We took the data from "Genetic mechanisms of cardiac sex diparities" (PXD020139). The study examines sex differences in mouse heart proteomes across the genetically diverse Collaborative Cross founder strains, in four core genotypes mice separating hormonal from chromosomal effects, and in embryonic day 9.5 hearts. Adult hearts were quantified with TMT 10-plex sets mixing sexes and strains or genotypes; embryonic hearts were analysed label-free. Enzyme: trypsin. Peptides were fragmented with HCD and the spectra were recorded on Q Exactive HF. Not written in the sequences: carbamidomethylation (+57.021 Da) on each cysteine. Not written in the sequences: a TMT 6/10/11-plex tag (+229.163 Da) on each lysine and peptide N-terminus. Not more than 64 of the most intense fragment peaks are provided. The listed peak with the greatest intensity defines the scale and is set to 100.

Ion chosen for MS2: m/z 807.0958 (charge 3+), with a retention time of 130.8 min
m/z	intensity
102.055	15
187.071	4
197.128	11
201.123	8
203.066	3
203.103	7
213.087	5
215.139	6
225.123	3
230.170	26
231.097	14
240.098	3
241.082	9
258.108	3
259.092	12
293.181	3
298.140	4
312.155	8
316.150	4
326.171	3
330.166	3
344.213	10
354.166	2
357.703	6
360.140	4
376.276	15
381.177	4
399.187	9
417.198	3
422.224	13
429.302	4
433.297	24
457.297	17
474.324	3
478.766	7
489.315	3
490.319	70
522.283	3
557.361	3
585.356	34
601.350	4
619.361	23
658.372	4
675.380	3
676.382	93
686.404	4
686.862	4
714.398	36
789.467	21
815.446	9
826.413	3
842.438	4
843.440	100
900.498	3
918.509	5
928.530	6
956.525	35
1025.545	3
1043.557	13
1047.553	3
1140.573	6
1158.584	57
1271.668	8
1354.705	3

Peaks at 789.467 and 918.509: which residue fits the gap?
Here the gap is 129.042, a match for glutamine (Q) with deamidation with its residue mass of 129.043.

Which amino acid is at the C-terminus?
Lysine [K].

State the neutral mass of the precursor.
2418.266 Da, calculated as (m/z − 1.00728) × 3.

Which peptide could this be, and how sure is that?
NLQEEISDLTEQ[+0.9840]LGEGGK (prob. 98%)

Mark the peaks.
- y1, 376.276
- y2, 433.297
- y3, 490.319
- y4, 619.361
- y5, 676.382
- y6, 789.467
- y7, 918.509
- y8, 1047.553
- b1, 344.213
- b2, 457.297
- b3, 585.356
- b4, 714.398
- b5, 843.440
- b6, 956.525
- b7, 1043.557
- b8, 1158.584
- b9, 1271.668
- y4-H2O, 601.350
- y5-H2O, 658.372
- y7-H2O, 900.498
- b5-NH3, 826.413
- b7-H2O, 1025.545
- b8-H2O, 1140.573
- b10-H2O, 1354.705
- a2, 429.302
- a3, 557.361
- a4, 686.404
- a5, 815.446
- a6, 928.530
- int GE, 187.071
- int LT-H2O, 197.128
- int IS, 201.123
- int SD, 203.066
- int TE-CO, 203.103
- int TE-H2O, 213.087
- int LT, 215.139
- int TE, 231.097
- int QE-H2O, 240.098
- int EE-H2O, 241.082
- int QE, 258.108
- int EE, 259.092
- int ISD-H2O, 298.140
- int EIS-H2O, 312.155
- int ISD, 316.150
- int EIS, 330.166
- int TEQ[+0.9840], 360.140
- int SDLT, 417.198
- imm. E, 102.055
- cleaved tag, 230.170